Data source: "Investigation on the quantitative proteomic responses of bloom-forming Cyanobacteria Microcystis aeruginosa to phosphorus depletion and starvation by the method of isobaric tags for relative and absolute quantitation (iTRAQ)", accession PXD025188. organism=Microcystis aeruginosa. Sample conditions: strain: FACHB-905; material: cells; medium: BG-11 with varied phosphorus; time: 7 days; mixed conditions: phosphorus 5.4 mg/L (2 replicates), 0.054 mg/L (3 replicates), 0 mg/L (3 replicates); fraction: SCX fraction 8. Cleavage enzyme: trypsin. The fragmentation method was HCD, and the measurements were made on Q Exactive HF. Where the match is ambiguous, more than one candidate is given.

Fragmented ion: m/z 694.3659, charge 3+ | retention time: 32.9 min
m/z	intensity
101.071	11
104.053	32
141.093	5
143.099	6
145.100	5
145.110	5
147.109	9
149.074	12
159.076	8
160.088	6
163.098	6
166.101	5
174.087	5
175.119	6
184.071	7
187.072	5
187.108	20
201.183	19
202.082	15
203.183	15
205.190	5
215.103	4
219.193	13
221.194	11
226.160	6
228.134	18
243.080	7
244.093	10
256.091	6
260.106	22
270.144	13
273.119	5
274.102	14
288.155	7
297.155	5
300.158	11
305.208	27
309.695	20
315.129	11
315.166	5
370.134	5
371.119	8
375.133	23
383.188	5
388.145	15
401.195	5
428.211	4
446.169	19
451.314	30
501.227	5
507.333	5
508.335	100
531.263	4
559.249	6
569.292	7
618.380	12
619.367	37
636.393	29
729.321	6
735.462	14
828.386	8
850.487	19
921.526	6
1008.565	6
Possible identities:
1. MQDAITSVINSADVQGK[+304.2054] (almost certain, 99%)
Mods: an iTRAQ 8-plex tag on K17
Theoretical neutral mass: 2080.0777 Da
Backbone bonds with an ion: 11 of 16
Taxon: Microcystis aeruginosa
Precursor neutral mass: 2080.076 Da
Peak annotations:
ion	m/z
y_1	451.314
y_1²⁺	226.160
y_2	508.335
y_3	636.393
y_4	735.462
y_5	850.487
y_6	921.526
y_7	1008.565
b_2	260.106
b_3	375.133
b_4	446.169
b_5	559.249
y_3-H2O	618.380
y_3-NH3	619.367
b_2-NH3	243.080
b_7-H2O	729.321
b_8-H2O	828.386
internal SA	159.076
internal NS-CO	174.087
internal NS-H2O	184.071
internal DA	187.072
internal SV	187.108
internal NS	202.082
internal DV	215.103
internal IN	228.134
internal QD	244.093
internal SAD-H2O	256.091
internal TSV-H2O	270.144
internal NSA	273.119
internal SAD	274.102
internal TSV	288.155
internal INS-H2O	297.155
internal QDA	315.129
internal INS	315.166
internal NSAD	388.145
internal QDAI	428.211
Imm-Q	101.071
Imm-M	104.053